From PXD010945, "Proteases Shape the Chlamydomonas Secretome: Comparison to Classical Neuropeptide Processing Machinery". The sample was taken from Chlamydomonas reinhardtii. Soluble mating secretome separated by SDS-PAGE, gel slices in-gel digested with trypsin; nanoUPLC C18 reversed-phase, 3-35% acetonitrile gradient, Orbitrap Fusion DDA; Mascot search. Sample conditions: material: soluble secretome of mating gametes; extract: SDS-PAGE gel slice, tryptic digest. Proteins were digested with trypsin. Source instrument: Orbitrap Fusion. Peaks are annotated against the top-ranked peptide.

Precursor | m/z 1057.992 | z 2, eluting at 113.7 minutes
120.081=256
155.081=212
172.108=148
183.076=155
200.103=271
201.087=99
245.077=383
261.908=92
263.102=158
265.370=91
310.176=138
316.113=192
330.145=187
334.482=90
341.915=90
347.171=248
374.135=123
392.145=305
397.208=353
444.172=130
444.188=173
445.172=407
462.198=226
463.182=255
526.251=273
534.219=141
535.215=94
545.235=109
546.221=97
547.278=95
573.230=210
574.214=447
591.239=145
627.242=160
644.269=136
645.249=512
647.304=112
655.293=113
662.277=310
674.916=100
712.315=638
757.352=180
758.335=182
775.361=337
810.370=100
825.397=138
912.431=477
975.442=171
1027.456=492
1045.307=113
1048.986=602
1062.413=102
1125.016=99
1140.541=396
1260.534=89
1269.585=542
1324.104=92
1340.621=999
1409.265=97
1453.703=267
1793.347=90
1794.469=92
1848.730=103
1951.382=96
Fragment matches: 310.176 y2 +YK; 397.208 y3 +S; 526.251 y4 +E; 655.293 y5 +E; 712.315 y6 +G; 825.397 y7 +L; 912.431 y8 +S; 1027.456 y9 +D; 1140.541 y10 +L; 1269.585 y11 +E; 1340.621 y12 +A; 1453.703 y13 +I; 200.103 b2 +QA; 347.171 b3 +F; 462.198 b4 +D; 591.239 b5 +E; 662.277 b6 +A; 775.361 b7 +I; 975.442 b9 +AE; 183.076 b2-NH3; 330.145 b3-NH3; 444.188 b4-H2O; 445.172 b4-NH3; 573.230 b5-H2O; 574.214 b5-NH3; 644.269 b6-H2O; 645.249 b6-NH3; 757.352 b7-H2O; 758.335 b7-NH3; 172.108 a2; 1048.986 precursor-H2O²⁺; 201.087 int(EA); 245.077 int(DE); 263.102 int(FD); 316.113 int(DEA); 374.135 int(FDE-H2O); 392.145 int(FDE); 463.182 int(AFDE); 120.081 immonium F
Candidate sequences: {"QAFDEAIAELDSLGEESYK": "99%"}
Monoisotopic mass: 2113.9692 Da; Matched intensity: 81%; Bond coverage: 16 of 18; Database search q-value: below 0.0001; Source protein: 14-3-3-like protein (P52908); Protein positions: 200-218; Organism: Chlamydomonas reinhardtii; Order not shown by the fragments: Q1-A2, Y18-K19